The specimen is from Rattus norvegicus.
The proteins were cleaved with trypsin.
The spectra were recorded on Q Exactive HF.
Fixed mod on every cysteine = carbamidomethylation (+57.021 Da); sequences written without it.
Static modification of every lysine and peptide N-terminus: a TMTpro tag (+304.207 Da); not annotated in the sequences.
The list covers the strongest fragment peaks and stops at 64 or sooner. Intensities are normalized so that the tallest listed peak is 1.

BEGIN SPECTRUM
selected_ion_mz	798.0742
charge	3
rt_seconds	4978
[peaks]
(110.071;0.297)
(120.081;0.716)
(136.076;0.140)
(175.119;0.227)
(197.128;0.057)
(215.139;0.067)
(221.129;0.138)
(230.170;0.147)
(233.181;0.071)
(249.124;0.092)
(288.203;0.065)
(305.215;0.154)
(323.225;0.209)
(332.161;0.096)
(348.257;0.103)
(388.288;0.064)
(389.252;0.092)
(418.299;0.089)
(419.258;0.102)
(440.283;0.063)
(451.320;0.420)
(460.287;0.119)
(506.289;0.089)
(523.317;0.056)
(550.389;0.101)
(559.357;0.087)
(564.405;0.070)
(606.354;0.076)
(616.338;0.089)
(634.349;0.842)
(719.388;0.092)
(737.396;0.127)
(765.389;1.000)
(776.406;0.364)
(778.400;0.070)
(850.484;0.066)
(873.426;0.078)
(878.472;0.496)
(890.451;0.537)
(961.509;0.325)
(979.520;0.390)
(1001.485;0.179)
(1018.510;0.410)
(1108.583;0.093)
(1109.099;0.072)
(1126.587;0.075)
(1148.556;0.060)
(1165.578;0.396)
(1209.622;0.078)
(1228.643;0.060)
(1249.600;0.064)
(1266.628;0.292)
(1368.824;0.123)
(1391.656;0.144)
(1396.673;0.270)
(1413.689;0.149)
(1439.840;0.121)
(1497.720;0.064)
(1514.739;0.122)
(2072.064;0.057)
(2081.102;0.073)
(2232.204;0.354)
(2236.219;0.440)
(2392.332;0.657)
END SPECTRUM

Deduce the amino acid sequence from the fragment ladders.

The neutral mass calculated from the precursor m/z 798.0742 and charge 3+ is 2391.201 Da.

For the y series, read from the C-terminus and start from water plus a proton (19.018):
y1 175.119: +156.101 = R
y2 288.203: +113.084 = L/I
y3 389.252: +101.049 = T
y4 460.287: +71.035 = A
y5 559.357: +99.070 = V
y6 719.388: +160.031 = C(+57.02)
y7 776.406: +57.018 = G
y8 890.451: +114.045 = N
y9 1018.510: +128.059 = Q
y10 1165.578: +147.068 = F
y11 1266.628: +101.050 = T
y12 1413.689: +147.061 = F
y13 1514.739: +101.050 = T
Last y ion to MH+: 877.47 = a gap, left open

The b ladder begins at 1.007 (a proton) and is read from the N-terminus:
b1 419.258: +418.251 = N with the terminal +304.21
b2 506.289: +87.031 = S
b3 634.349: +128.060 = Q
b4 765.389: +131.040 = M
b5 878.472: +113.083 = L/I
b6 979.520: +101.048 = T
b7 1126.587: +147.067 = F

Sequence matched: NSQMITFTFQNGCVATLR (theoretical mass 2391.200 Da). The mass differences alone cannot distinguish L from I.

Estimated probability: 99%
Fragment annotation:
F immonium 120.081
y1 175.119
internal-IT-H2O 197.128
internal-IT 215.139
internal-TF-CO 221.129
internal-TF 249.124
y2 288.203
intact tag 305.215
y3 389.252
b1 419.258
y4 460.287
b2 506.289
y5 559.357
a3 606.354
b3-H2O 616.338
b3 634.349
y6 719.388
a4 737.396
b4 765.389
y7 776.406
a5 850.484
y8-NH3 873.426
b5 878.472
y8 890.451
b6-H2O 961.509
b6 979.520
y9-NH3 1001.485
y9 1018.510
b7-H2O 1108.583
b7 1126.587
y10-NH3 1148.556
y10 1165.578
b8-H2O 1209.622
y11-NH3 1249.600
y11 1266.628
y12-NH3 1396.673
y12 1413.689
y13-NH3 1497.720
y13 1514.739